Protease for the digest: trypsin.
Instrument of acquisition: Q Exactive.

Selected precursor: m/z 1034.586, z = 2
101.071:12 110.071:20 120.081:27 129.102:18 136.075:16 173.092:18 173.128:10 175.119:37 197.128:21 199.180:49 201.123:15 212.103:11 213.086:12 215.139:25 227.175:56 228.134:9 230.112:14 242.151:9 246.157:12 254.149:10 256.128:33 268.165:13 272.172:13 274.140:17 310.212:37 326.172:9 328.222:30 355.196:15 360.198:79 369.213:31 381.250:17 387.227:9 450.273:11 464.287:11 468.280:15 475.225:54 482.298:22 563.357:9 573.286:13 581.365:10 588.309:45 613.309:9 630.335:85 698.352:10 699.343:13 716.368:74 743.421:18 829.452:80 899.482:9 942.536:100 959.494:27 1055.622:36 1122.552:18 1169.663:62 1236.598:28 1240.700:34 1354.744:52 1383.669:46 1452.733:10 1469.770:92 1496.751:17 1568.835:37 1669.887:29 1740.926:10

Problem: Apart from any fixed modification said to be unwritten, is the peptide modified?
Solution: None to report.

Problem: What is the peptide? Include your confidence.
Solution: ILGATIENSKIVLQIDNAR (probable)

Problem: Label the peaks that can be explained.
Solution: 101.071 = imm(Q) | 175.119 = y1+ | 199.180 = a2+ | 212.103 = internal-GAT-H2O | 227.175 = b2+ | 230.112 = internal-GAT | 242.151 = internal-LGA | 246.157 = y2+ | 360.198 = y3+ | 475.225 = y4+ | 588.309 = y5+ | 698.352 = y6-H2O+ | 699.343 = y6-NH3+ | 716.368 = y6+ | 829.452 = y7+ | 899.482 = b9+

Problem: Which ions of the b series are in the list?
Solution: b2 and b9.

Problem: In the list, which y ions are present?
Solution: y1, y2, y3, y4, y5, y6 and y7.

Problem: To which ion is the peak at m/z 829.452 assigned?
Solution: m/z 829.452 is labelled y7+, which refers to the last 7 residues (LQIDNAR), charge 1+.